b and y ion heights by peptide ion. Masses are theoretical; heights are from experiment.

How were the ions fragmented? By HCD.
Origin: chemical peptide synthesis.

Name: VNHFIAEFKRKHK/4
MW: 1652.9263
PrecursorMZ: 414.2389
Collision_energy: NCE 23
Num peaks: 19
147.11 50 y(1)
214.12 20 b(2)
281.85 30 y(6)+++
284.17 20 y(2)
348.54 40 y(8)+++
348.74 10 y(5)++
351.18 60 b(3)
414.90 120 b(10)+++
422.27 80 y(6)++
435.26 20 y(10)+++
480.95 180 y(11)+++
486.79 160 y(7)++
498.25 80 b(4)
503.28 40 b(12)+++
518.96 999 y(12)+++
522.31 539 y(8)++
578.85 60 y(9)++
611.33 30 b(5)
652.39 70 y(10)++

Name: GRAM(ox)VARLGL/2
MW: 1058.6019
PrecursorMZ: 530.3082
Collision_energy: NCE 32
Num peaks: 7
132.10 666 y(1)
189.12 666 y(2)
214.13 666 b(2)
379.71 666 b(7)++
529.35 999 y(5)
628.41 999 y(6)
846.49 666 y(8)

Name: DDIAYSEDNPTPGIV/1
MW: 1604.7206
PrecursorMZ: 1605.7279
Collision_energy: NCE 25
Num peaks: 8
385.24 849 y(4)
415.18 170 b(4)
578.25 280 b(5)
583.34 999 y(6)
697.39 290 y(7)
1023.39 430 b(9)
1028.49 300 y(10)
1221.49 430 b(11)

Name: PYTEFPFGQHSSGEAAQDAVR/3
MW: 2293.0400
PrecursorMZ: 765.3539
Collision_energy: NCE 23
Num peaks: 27
261.12 350 b(2)
345.22 50 y(3)
362.17 130 b(3)
460.25 20 y(4)
491.21 180 b(4)
602.77 80 b(10)++
614.29 70 y(12)++
638.28 210 b(5)
646.29 60 b(11)++
659.35 30 y(6)
689.81 20 b(12)++
706.83 50 y(14)++
730.38 70 y(7)
780.36 40 y(15)++
782.84 20 b(14)++
818.36 50 b(15)++
828.89 869 y(16)++
859.43 20 y(8)
902.42 350 y(17)++
916.45 60 y(9)
966.95 180 y(18)++
975.42 20 b(18)++
1003.48 70 y(10)
1017.47 999 y(19)++
1067.48 20 b(9)
1090.51 120 y(11)
1099.00 180 y(20)++

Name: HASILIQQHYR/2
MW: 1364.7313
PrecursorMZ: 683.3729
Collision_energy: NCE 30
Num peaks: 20
175.12 80 y(1)
209.10 999 b(2)
296.14 140 b(3)
338.18 70 y(2)
409.22 100 b(4)
475.24 60 y(3)
479.27 20 y(7)++
522.30 100 b(5)
579.32 40 y(9)++
603.30 70 y(4)
614.84 90 y(10)++
635.39 50 b(6)
731.36 200 y(5)
844.44 250 y(6)
891.50 20 b(8)
957.53 340 y(7)
1070.61 160 y(8)
1157.64 799 y(9)
1191.63 10 b(10)
1228.68 250 y(10)

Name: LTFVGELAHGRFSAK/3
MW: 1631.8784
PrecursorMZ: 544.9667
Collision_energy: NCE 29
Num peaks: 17
147.11 30 y(1)
215.14 190 b(2)
362.21 10 b(3)
401.72 10 y(7)++
437.24 30 y(8)++
452.25 10 y(4)
493.78 50 y(9)++
558.30 20 y(10)++
586.81 559 y(11)++
636.35 420 y(12)++
665.37 60 y(6)
709.88 999 y(13)++
760.40 390 y(14)++
802.43 110 y(7)
873.47 50 y(8)
986.55 10 y(9)
1172.62 20 y(11)

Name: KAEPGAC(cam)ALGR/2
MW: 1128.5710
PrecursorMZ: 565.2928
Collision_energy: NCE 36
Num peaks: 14
175.12 40 y(1)
200.14 60 b(2)
232.14 40 y(2)
329.18 140 b(3)
345.22 30 y(3)
401.21 110 y(8)++
416.26 60 y(4)
576.29 90 y(5)
647.33 40 y(6)
704.35 140 y(7)
785.36 30 b(8)
801.40 999 y(8)
930.45 150 y(9)
1001.48 230 y(10)

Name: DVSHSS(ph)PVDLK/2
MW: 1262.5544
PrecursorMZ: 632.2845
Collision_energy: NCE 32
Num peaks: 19
147.11 490 y(1)
215.10 120 b(2)
260.20 999 y(2)
302.13 30 b(3)
375.22 290 y(3)
439.19 210 b(4)
474.29 30 y(4)
481.72 230 y(8)++
525.24 330 y(9)++
526.23 130 b(5)
571.34 430 y(5)
693.22 100 b(6)
738.34 30 y(6)
790.28 170 b(7)
825.38 140 y(7)
889.35 150 b(8)
1004.37 430 b(9)
1049.47 90 y(9)
1117.46 70 b(10)

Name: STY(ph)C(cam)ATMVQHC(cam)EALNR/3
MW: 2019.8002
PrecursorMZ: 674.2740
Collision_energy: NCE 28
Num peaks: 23
175.12 130 y(1)
189.09 420 b(2)
289.16 90 y(2)
432.12 140 b(3)
450.21 300 y(7)++
473.28 150 y(4)
514.24 130 y(8)++
563.77 300 y(9)++
592.15 70 b(4)
602.33 170 y(5)
629.29 320 y(10)++
663.18 30 b(5)
679.82 739 y(11)++
715.34 759 y(12)++
762.36 370 y(6)
764.23 30 b(6)
795.35 879 y(13)++
899.42 470 y(7)
916.87 999 y(14)++
967.39 30 y(15)++
1027.47 330 y(8)
1126.54 170 y(9)
1257.58 80 y(10)

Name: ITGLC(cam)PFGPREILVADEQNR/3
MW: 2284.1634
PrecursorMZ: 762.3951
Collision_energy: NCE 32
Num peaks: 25
175.12 53 y(1)
215.14 213 b(2)
272.16 159 b(3)
331.15 53 y(5)++
385.24 42 b(4)
417.22 53 y(3)
545.28 21 b(5)
546.26 298 y(4)
614.81 21 b(11)++
661.29 96 y(5)
671.35 32 b(12)++
671.86 21 y(11)++
720.38 32 y(12)++
732.33 191 y(6)
748.89 106 y(13)++
822.43 64 y(14)++
831.40 128 y(7)
870.96 999 y(15)++
943.47 32 b(9)
944.48 74 y(8)
950.97 595 y(16)++
1007.51 85 y(17)++
1036.02 829 y(18)++
1057.56 21 y(9)
1086.55 383 y(19)++